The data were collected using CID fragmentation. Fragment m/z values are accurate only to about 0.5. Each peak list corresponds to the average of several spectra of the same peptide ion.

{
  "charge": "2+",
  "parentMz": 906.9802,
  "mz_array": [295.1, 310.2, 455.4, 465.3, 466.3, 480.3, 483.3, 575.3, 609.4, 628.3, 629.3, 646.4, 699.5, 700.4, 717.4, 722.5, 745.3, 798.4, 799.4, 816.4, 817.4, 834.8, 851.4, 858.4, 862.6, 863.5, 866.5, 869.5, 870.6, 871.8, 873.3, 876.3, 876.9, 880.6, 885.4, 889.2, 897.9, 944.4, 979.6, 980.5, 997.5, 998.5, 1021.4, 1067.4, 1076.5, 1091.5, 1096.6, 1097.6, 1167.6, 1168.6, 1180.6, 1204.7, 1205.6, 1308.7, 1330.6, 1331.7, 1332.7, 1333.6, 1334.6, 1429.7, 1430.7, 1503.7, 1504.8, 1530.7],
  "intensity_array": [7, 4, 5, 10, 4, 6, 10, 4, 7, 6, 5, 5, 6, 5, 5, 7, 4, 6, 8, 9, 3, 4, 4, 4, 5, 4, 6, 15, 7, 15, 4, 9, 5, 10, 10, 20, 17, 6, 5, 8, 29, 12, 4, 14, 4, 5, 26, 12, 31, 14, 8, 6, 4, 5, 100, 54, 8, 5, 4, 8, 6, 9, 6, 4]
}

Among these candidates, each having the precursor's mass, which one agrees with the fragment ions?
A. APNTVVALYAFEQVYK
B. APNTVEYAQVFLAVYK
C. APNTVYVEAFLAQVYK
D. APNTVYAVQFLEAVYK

D: APNTVYAVQFLEAVYK. Matched b and y ions by option: 7 for A, 9 for B, 11 for C and 21 for D.

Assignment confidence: 0.99
Peak assignments:
ion	m/z
y2+	310.2
b5-H2O+	465.3
y4+	480.3
b5+	483.3
y10-H2O++	575.3
y5+	609.4
b6-H2O+	628.3
b6+	646.4
b7+	717.4
y6+	722.5
b8-H2O+	798.4
b8-NH3+	799.4
b8+	816.4
b8+ M+1	817.4
y7-H2O+	851.4
y7+	869.5
y7+ M+1	870.6
y15++	871.8
parent-H2O++	897.9
b9+	944.4
y8-H2O+	979.6
y8-NH3+	980.5
y8+	997.5
y8+ M+1	998.5
b10+	1091.5
y9+	1096.6
y9+ M+1	1097.6
y10+	1167.6
y10+ M+1	1168.6
b11+	1204.7
b11+ M+1	1205.6
y11+	1330.6
y11+ M+1	1331.7
b12+	1333.6
b12+ M+1	1334.6
y12+	1429.7
y12+ M+1	1430.7
b14+	1503.7
b14+ M+1	1504.8
y13+	1530.7